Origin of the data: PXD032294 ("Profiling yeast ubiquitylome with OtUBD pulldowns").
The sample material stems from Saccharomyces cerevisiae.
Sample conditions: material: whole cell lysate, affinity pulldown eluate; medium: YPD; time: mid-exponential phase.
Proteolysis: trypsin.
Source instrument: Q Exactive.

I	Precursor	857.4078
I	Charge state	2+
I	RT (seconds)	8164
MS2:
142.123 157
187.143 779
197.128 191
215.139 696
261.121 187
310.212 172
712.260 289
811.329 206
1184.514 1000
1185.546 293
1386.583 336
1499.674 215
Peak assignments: y6 (712.260); y7 +V (811.329); y10 +PYL (1184.514); y12 +DS (1386.583); y13 +I (1499.674); b2 +IT (215.139); b2-18 (197.128); b3-18 (310.212); a2 (187.143); internal PY (261.121)
Ranking:
* ITIDSPYLVC(+45.99)TEGEK	high, 90%
Chemical formula: C74H120N16O26S2
Theoretical neutral mass: 1712.8001 Da
Mass error: +0.5 ppm
Backbone bonds with an ion: 5 of 14
Protein match: Ribosome assembly factor MRT4 (MRT4, P33201)
Taxon: Saccharomyces cerevisiae
Precursor neutral mass: 1712.801 Da
Residues whose order the peaks leave open: I1-T2, D4-S5, P6-L8, C10-K15